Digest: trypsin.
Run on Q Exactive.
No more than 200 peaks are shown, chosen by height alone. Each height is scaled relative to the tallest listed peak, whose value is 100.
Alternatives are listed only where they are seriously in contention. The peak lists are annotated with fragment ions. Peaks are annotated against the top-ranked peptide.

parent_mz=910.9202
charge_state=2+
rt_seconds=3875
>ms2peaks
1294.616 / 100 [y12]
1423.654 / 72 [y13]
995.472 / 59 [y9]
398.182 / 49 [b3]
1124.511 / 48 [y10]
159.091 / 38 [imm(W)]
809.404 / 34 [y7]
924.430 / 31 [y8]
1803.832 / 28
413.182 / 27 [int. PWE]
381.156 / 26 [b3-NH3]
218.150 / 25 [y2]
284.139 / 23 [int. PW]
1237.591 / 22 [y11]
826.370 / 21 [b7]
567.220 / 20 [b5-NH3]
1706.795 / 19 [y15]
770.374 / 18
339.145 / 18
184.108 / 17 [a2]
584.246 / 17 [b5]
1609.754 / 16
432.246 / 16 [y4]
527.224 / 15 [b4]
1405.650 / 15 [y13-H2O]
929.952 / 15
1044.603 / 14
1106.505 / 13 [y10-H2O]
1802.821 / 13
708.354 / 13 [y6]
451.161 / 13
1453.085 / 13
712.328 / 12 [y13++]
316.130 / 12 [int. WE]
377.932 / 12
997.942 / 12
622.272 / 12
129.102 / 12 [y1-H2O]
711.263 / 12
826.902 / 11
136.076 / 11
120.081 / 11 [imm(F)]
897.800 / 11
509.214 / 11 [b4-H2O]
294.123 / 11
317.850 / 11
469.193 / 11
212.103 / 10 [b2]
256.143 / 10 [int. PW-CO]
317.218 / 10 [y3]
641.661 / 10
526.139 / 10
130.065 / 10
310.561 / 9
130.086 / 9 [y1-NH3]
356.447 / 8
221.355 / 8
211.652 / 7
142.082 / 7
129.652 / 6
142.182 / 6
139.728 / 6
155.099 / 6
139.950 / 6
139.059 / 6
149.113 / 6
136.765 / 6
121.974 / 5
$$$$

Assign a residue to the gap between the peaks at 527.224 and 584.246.
Gap 57.022: glycine (G), residue mass 57.021.

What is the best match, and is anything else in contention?
1) NPWEGLEADTFEDVAK (prob. 99%)

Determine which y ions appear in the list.
y2, y3, y4, y6, y7, y8, y9, y10, y11, y12, y13 and y15.

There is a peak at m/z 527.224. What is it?
m/z: 527.224 | Ion: b4 | Description: the first 4 residues (NPWE), charge 1+